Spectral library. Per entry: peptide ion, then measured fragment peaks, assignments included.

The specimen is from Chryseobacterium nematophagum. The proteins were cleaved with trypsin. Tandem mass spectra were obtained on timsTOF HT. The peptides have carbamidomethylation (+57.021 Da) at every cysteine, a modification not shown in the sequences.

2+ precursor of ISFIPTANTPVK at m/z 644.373
233.1643 2
330.1801 13 b3-H2O
343.2346 2 y3
348.1909 3 b3
433.2818 5
444.2808 2 y4
467.2300 2
485.2366 3 int PTANT
558.3246 1 b5
629.3560 1
629.3644 1 y6
681.3571 2
730.4099 5 b7
809.4539 4 y8-H2O
827.4622 100 y8
828.4332 1
940.5473 6 y9
1060.6058 1
1087.6094 3 y10
1174.6475 3 y11
1287.6685 4
1288.7009 1
Probability correct: 99%

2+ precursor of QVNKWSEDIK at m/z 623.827
260.1969 6 y2
324.1687 2 b3-H2O
332.1083 2 int SED
504.2672 3 y4
518.1868 2 int WSED
560.3008 2
591.2986 13 y5
605.8165 2
606.3086 4
611.3292 3
620.3315 2
621.3051 2
638.3278 6
646.2895 3
656.3469 2 b5
742.3121 2
760.3268 7
777.3778 20 y6
855.4027 2 b7-NH3
873.4142 2
905.4623 2
905.4751 10 y7
953.4149 2
969.4354 20 b8-H2O
987.4409 3
987.4592 11 b8
988.4484 3
1001.5035 2 y8-H2O
1002.4844 2 y8-NH3
1002.5017 3 y8-H2O iso1
1019.5177 20 y8
1019.5263 3
1054.5677 3
1082.5148 2
1082.5283 2 b9-H2O
1100.5388 2 b9
1117.5955 2
1212.5887 3
1228.6265 100
1246.6471 52 precursor
Probability correct: 99%

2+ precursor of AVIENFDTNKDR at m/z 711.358
284.1971 1 b3
413.2345 1
527.2830 2 b5
532.2902 3 y4
588.7747 1
607.8082 1
608.2956 2
633.3317 9 y5
702.3602 3
731.3354 1 y6-NH3
748.3607 10 y6
749.3735 2
895.4286 11 y7
992.4371 2 y8-NH3
992.4514 2
1009.4747 20 y8
1020.4426 1
1120.4978 7 y9-H2O
1121.4720 1
1138.5151 29 y9
1148.4943 1
1216.5457 1
1233.5685 3
1234.5756 4 y10-NH3
1251.6019 40 y10
1312.6377 2
1350.6694 5 y11
1404.6764 5
1421.7084 100 precursor
1422.6759 3
1423.8098 3
Probability correct: 99%

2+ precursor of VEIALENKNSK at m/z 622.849
314.1685 2
342.2043 10 b3
348.1869 5 y3
385.2435 2 a4
413.2401 7 b4
416.7348 2 y7++
476.2848 3 y4
508.7946 14 y9++
573.3137 10 y10++
590.3152 2
590.3278 17 y5
599.3132 2
655.3638 2 b6
670.3505 3
701.3400 6
701.3638 5 y6-H2O
719.3691 27 y6
757.3809 3
783.4319 2
814.4341 3 y7-H2O
815.4252 3 y7-NH3
832.4349 2
832.4547 40 y7
833.4373 2
867.4570 2
868.4576 2
885.4692 10 y8-H2O
903.4896 63 y8
998.5670 3 y9-H2O
999.5488 4 y9-NH3
1016.5732 25 y9
1016.5969 3
1109.5854 2
1127.6045 9 y10-H2O
1127.6263 3
1145.6089 5 y10
1146.6162 8
1208.6730 2
1226.6633 4
1244.6890 100 precursor
Probability correct: 99%